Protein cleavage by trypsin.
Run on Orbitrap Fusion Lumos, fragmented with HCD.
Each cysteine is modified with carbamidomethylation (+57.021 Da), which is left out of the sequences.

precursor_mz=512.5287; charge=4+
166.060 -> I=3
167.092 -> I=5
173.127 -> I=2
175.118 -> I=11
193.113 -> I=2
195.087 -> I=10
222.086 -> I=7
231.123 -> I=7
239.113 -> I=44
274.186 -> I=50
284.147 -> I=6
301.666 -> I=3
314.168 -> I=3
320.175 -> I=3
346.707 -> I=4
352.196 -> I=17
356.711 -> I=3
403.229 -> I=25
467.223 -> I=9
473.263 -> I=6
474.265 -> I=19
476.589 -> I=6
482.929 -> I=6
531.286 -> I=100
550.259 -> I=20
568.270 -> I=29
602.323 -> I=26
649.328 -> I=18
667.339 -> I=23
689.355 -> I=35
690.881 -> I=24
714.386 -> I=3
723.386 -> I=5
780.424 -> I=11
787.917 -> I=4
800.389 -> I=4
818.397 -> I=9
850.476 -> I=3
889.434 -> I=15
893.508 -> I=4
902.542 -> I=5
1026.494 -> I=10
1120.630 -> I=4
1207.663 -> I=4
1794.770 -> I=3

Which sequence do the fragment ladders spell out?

The neutral mass calculated from the precursor m/z 512.5287 and charge 4+ is 2046.086 Da.

Reading the y ions from the C-terminus, with water plus a proton (19.018) as the start:
y1 175.118: +156.100 = R
y2 274.186: +99.068 = V
y3 403.229: +129.043 = E
y4 474.265: +71.036 = A
y5 531.286: +57.021 = G
y6 602.323: +71.037 = A
y7 689.355: +87.032 = S
y8 818.397: +129.042 = E
y9 889.434: +71.037 = A
y10 1026.494: +137.060 = H
Remaining mass between the last y ion and MH+: 1020.60 = unidentified residues

Take a proton (1.007) as the start and read the b series from the N-terminus:
b2 239.113: +238.106 = a gap consistent with H + T
b3 352.196: +113.083 = L/I
b4 467.223: +115.027 = D
b5 568.270: +101.047 = T
b6 667.339: +99.069 = V
b7 780.424: +113.085 = L/I
b8 893.508: +113.084 = L/I

b 893.508 plus y 1026.494 differs from the neutral mass plus two protons by 128.10 = K

Putting the steps together: [gap 238.106]LDTVLLKHAESAGAEVR. This is not a full sequence. L stands for leucine or isoleucine, which have the same mass.

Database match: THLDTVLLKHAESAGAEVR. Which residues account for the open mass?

238.106 = TH (calculated 238.107)
Its calculated mass is 2046.086 Da, and the precursor gives 2046.086.

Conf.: high, 99%
Peak assignments: 531.286 y5, 274.186 y2, 239.113 b2, 689.355 y7, 568.270 b5, 602.323 y6, 403.229 y3, 690.881 y13++, 667.339 b6, 550.259 b5-H2O, 474.265 y4, 649.328 b6-H2O, 352.196 b3, 889.434 y9, 175.118 y1, 780.424 b7, 1026.494 y10, 467.223 b4, 818.397 y8, 723.386 b13++, 893.508 b8, 800.389 y8-H2O, 714.386 b13-H2O++, 301.666 y6++, 193.113 y3-H2O++